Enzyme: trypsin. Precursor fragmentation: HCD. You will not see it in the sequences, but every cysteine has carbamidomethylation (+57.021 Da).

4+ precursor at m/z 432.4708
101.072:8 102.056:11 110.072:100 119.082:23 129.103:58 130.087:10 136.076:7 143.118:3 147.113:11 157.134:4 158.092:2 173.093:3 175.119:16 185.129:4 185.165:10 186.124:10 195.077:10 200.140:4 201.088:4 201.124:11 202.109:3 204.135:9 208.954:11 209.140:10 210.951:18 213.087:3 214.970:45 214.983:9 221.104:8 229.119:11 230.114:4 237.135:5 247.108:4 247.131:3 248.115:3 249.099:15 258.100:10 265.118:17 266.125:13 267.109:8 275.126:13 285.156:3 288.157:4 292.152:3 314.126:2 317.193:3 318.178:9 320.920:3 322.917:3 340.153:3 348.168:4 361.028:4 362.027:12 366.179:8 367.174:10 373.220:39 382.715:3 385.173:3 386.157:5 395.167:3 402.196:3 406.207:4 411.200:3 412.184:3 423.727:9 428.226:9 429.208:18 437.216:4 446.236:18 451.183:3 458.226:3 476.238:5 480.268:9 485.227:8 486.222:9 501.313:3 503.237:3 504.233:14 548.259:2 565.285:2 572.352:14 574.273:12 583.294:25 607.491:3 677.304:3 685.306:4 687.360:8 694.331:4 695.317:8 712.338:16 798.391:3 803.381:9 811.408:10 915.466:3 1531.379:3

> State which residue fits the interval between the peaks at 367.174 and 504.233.
A difference of 137.059 is observed; it matches histidine (H), residue mass 137.059.

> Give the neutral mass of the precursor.
(m/z − 1.00728) × 4 = 1725.854 Da.

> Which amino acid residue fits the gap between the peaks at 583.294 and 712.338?
Spacing 129.044 -> glutamate (E), residue mass 129.043.

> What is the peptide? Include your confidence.
  TQHHVEALVEHQNGK [99%]

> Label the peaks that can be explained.
147.113 [y1] | 204.135 [y2] | 318.178 [y3] | 446.236 [y4] | 583.294 [y5] | 292.152 [y5++] | 712.338 [y6] | 811.408 [y7] | 406.207 [y7++] | 230.114 [b2] | 367.174 [b3] | 504.233 [b4] | 803.381 [b7] | 402.196 [b7++] | 129.103 [y1-H2O] | 130.087 [y1-NH3] | 186.124 [y2-H2O] | 428.226 [y4-H2O] | 429.208 [y4-NH3] | 694.331 [y6-H2O] | 695.317 [y6-NH3] | 213.087 [b2-NH3] | 486.222 [b4-H2O] | 476.238 [a4] | 348.168 [internal HVE-H2O] | 366.179 [internal HVE] | 395.167 [internal EHQ] | 437.216 [internal HVEA] | 503.237 [internal HHVE] | 101.072 [imm. Q] | 102.056 [imm. E] | 110.072 [imm. H]

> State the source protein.
Large ribosomal subunit protein uL18m (MRPL18, Q9H0U6, Homo sapiens), residues 86 to 100.

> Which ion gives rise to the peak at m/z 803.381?
The ion b7 accounts for m/z 803.381: the first 7 residues (TQHHVEA), charge 1+.

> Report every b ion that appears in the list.
b2, b3, b4 and b7.